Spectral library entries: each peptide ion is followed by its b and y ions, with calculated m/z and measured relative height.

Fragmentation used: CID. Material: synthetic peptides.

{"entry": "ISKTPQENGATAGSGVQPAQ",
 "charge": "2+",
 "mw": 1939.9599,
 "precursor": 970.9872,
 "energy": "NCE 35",
 "peakList": [[315.166, 280, "y3"], [329.218, 20, "b3"], [430.266, 90, "b4"], [443.225, 90, "y4"], [599.315, 40, "y6"], [655.377, 40, "b6"], [686.347, 40, "y7"], [743.368, 290, "y8"], [749.878, 10, "b16^2"], [784.420, 80, "b7"], [814.405, 260, "y9"], [862.434, 60, "b18^2"], [870.929, 120, "y18^2"], [897.953, 280, "b19^2"], [898.463, 240, "b8"], [914.445, 30, "y19^2"], [915.453, 170, "y10"], [955.484, 30, "b9"], [986.490, 10, "y11"], [1026.521, 190, "b10"], [1043.512, 100, "y12"], [1127.569, 150, "b11"], [1157.555, 100, "y13"], [1198.606, 360, "b12"], [1255.628, 70, "b13"], [1286.597, 50, "y14"], [1342.660, 110, "b14"], [1399.681, 30, "b15"], [1498.750, 290, "b16"], [1511.708, 250, "y16"], [1612.756, 80, "y17"], [1626.808, 999, "b17"]]}

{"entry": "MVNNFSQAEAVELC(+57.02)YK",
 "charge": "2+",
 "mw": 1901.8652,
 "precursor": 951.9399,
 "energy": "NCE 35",
 "peakList": [[310.176, 40, "y2"], [345.159, 20, "b3"], [459.202, 50, "b4"], [470.207, 210, "y3"], [583.291, 360, "y4"], [606.270, 300, "b5"], [693.302, 50, "b6"], [712.333, 979, "y5"], [779.864, 20, "y13^2"], [811.402, 360, "y6"], [821.361, 100, "b7"], [836.885, 180, "y14^2"], [882.439, 519, "y7"], [886.420, 70, "y15^2"], [892.398, 140, "b8"], [1011.482, 519, "y8"], [1021.441, 140, "b9"], [1082.519, 579, "y9"], [1092.478, 140, "b10"], [1191.546, 380, "b11"], [1210.577, 250, "y10"], [1297.609, 999, "y11"], [1320.589, 140, "b12"], [1433.673, 110, "b13"], [1444.678, 170, "y12"], [1558.721, 100, "y13"], [1593.704, 50, "b14"], [1672.764, 40, "y14"], [1756.767, 80, "b15"]]}

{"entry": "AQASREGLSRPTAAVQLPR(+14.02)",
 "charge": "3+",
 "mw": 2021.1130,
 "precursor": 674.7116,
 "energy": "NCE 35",
 "peakList": [[200.103, 40, "b2"], [257.640, 10, "b5^2"], [271.140, 40, "b3"], [286.187, 70, "y2"], [313.703, 10, "y5^2"], [322.162, 10, "b6^2"], [350.672, 20, "b7^2"], [358.172, 20, "b4"], [384.740, 20, "y7^2"], [399.271, 70, "y3"], [435.264, 10, "y8^2"], [450.730, 20, "b9^2"], [483.790, 50, "y9^2"], [514.273, 140, "b5"], [527.330, 160, "y4"], [528.781, 829, "b10^2"], [561.841, 100, "y10^2"], [577.307, 50, "b11^2"], [605.357, 170, "y11^2"], [626.398, 180, "y5"], [643.316, 480, "b6"], [661.899, 140, "y12^2"], [663.350, 999, "b13^2"], [690.410, 639, "y13^2"], [697.436, 190, "y6"], [698.868, 210, "b14^2"], [700.337, 90, "b7"], [748.402, 240, "b15^2"], [754.931, 280, "y14^2"], [768.473, 180, "y7"], [812.432, 629, "b16^2"], [813.421, 280, "b8"], [832.981, 120, "y15^2"], [869.520, 909, "y8"], [876.497, 170, "y16^2"], [900.453, 120, "b9"], [912.016, 40, "y17^2"], [917.500, 410, "b18^2"], [966.573, 779, "y9"], [1056.554, 20, "b10"], [1209.706, 20, "y11"]]}